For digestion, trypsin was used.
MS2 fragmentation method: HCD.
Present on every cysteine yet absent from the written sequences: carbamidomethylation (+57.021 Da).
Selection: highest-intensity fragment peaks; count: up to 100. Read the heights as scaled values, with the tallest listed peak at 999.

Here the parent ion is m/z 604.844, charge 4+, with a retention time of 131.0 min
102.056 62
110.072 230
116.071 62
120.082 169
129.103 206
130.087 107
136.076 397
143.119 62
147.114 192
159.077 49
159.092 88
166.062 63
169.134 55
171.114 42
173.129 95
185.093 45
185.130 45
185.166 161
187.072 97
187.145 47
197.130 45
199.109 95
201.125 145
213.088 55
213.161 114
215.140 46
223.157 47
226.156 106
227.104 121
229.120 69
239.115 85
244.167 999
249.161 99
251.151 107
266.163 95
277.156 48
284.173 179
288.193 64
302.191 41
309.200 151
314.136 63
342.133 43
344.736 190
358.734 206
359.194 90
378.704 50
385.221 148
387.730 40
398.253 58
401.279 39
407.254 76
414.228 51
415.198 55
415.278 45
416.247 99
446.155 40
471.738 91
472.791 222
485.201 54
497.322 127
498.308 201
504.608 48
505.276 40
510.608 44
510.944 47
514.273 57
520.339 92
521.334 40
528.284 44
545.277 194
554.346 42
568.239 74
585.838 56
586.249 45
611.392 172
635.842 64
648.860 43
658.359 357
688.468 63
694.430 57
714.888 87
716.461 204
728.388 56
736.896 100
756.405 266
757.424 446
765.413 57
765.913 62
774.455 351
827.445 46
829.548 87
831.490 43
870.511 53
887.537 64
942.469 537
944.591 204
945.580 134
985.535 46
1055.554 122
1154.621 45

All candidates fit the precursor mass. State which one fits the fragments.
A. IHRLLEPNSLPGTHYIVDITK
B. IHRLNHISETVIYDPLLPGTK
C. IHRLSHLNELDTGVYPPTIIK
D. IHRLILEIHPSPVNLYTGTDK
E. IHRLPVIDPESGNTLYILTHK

Candidate E. b and y ions that find a matching peak: 6 for A, 5 for B, 8 for C, 5 for D and 23 for E.

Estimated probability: 99%
Annotation: 757.424 is b20(3+); 136.076 is Y immonium; 774.455 is y6; 756.405 is b14-18(2+); 110.072 is H immonium; 472.791 is b8(2+); 358.734 is b6(2+); 129.103 is y1-18; 716.461 is b6; 498.308 is y4; 147.114 is y1; 284.173 is y2; 611.392 is y5; 309.200 is b5(2+); 385.221 is y3; 130.087 is y1-17; 251.151 is b2; 736.896 is y13(2+); 266.163 is y2-18; 520.339 is b4; 714.888 is b13(2+); 829.548 is b7; 407.254 is b3; 887.537 is y7; 314.136 is PES internal; 688.468 is a6; 765.913 is b14(2+) isotope; 102.056 is E immonium; 765.413 is b14(2+); 728.388 is y13-17(2+); 585.838 is b10(2+); 485.201 is PESGN internal; 870.511 is y7-17; 223.157 is a2; 510.944 is b14(3+) isotope; 586.249 is PESGNT internal; 415.278 is b7(2+); 510.608 is b14(3+); 342.133 is DPE internal; 648.860 is b12-18(2+); 387.730 is y6(2+)